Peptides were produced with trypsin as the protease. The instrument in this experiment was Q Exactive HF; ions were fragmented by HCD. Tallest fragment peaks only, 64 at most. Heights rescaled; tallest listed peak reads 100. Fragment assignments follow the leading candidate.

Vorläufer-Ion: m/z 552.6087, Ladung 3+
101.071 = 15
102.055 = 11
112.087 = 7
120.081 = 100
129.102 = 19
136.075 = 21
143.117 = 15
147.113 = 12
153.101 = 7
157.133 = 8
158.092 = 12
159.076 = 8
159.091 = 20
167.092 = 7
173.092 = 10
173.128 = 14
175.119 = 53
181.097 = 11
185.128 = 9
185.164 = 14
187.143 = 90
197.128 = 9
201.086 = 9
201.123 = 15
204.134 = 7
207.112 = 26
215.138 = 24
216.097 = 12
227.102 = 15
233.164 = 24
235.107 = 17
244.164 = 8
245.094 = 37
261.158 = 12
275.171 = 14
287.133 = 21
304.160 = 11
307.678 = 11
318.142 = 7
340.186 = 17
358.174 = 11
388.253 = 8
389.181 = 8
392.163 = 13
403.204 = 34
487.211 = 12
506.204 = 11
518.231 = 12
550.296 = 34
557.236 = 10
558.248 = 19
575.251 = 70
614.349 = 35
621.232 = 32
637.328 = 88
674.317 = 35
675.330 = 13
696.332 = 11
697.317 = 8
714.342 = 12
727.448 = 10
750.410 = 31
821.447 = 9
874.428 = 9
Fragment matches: y1 +R 175.12; y2 +E 304.16; y4 +FV 550.30; y5 +S 637.33; y6 +L 750.41; y7 +A 821.45; b2 +TL 215.14; y1-17 158.09; y2-17 287.13; b2-18 197.13; a2 187.14; int PM(ox)F 392.16; int PM(ox)FN 506.20; int PM(ox)FND 621.23; Imm-E 102.06; Imm-R-17 112.09; Imm-F 120.08
Hits: {"TLPM(ox)FNDALSFVER": "99%"}
Mods: oxidation on M4
Monoisotopic mass: 1654.8025 Da
Mass error: +1.1 ppm
Explained intensity: 43%
Probably mixed in: IFSFTALTVVGDGNGR [z=3] - b2 261.16; y4 403.20; y5 518.23; y6 575.25; y7 674.32; y9 874.43